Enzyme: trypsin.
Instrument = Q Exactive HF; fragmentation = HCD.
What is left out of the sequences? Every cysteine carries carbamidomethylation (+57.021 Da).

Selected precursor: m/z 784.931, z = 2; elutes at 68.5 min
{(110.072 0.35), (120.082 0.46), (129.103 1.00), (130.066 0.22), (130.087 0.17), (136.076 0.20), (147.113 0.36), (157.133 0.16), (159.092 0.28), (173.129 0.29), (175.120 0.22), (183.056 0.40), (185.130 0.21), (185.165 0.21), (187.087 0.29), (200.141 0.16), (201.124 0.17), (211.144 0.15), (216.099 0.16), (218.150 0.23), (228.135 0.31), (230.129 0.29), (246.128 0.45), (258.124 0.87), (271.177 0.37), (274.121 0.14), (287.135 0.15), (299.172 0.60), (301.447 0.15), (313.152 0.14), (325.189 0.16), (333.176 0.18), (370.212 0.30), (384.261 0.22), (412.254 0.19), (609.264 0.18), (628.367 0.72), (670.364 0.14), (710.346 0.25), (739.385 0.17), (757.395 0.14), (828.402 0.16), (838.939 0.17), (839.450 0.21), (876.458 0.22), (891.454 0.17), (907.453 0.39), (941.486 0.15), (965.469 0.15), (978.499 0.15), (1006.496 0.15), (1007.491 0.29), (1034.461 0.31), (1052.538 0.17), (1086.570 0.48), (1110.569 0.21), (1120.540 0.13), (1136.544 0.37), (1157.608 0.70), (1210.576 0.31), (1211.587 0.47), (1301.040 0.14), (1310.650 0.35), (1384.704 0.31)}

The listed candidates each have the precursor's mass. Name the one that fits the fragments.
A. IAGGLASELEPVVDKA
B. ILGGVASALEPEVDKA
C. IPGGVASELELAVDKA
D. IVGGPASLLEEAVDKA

A, that is, IAGGLASELEPVVDKA.

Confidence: firm, 99%
Interpreted peaks:
  628.367 y6
  1157.608 y11
  299.172 b4
  1086.570 y10
  271.177 a4
  228.135 internal-GGL
  218.150 y2
  384.261 a5
  185.130 b2
  412.254 b5
  333.176 y3
  201.124 y2-17
  157.133 a2
  200.141 y2-18
  941.486 b10